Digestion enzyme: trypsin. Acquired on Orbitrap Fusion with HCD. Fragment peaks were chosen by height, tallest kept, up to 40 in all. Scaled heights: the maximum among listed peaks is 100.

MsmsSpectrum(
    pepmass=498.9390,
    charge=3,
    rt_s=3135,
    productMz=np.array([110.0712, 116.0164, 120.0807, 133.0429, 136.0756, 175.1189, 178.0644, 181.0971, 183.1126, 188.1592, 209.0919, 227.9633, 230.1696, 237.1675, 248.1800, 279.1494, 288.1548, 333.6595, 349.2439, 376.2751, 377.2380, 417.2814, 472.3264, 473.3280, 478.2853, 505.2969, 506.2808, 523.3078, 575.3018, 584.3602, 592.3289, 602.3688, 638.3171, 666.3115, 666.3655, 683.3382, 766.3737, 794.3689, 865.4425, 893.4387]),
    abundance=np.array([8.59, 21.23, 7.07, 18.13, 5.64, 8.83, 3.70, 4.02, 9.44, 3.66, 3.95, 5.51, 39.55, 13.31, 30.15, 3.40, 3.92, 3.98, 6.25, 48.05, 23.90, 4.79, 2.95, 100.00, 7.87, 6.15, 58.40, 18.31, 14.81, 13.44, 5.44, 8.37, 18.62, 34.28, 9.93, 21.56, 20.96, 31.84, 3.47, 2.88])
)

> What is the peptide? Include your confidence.
- [TMT6plex]-FEC[Carbamidomethyl]QVEPK[TMT6plex] (firm)

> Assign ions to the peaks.
- 376.2751: y1
- 473.3280: y2
- 237.1675: y2^2
- 602.3688: y3
- 377.2380: b1
- 506.2808: b2
- 666.3115: b3
- 794.3689: b4
- 893.4387: b5
- 584.3602: y3-H2O
- 349.2439: a1
- 478.2853: a2
- 638.3171: a3
- 766.3737: a4
- 865.4425: a5
- 120.0807: F immonium
- 133.0429: C(cam) immonium
- 230.1696: whole tag

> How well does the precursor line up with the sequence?
Calc. m/z 498.9391, error -0.2 ppm.

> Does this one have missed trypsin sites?
Missed sites: 0.